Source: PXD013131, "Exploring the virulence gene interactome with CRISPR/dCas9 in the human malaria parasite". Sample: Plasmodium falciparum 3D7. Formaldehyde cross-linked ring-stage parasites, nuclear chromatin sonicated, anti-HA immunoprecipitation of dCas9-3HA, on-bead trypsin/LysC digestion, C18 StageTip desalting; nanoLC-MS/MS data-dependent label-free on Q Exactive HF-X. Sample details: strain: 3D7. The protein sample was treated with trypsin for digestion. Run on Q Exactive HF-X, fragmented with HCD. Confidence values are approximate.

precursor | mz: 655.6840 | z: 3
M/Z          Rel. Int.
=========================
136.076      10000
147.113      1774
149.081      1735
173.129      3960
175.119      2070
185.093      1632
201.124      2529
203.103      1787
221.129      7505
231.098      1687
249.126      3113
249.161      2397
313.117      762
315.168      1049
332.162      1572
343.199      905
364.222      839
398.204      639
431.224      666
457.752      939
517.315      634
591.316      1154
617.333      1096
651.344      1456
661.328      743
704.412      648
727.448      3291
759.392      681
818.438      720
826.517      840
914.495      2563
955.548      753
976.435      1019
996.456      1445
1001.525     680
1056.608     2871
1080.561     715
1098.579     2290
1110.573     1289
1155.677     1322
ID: LYLSNLYPSPSINNIEK (strong, 90%)
Formula: C90H141N21O28
Mass error: +2.4 ppm
Share of listed intensity explained: 33%
Backbone bonds with an ion: 6 of 16
Organism: Plasmodium falciparum
Residues the ladder does not order: L1-N5, L6-Y7, P10-I12, N13-E16
Annotated peaks:
147.11	y1 +K
617.33	y5
914.50	y8 +PSI
457.75	y8++
1001.53	y9 +S
1098.58	y10 +P
591.32	b5
1080.56	y10-H2O
249.16	a2
315.17	internal LSN
136.08	Y immonium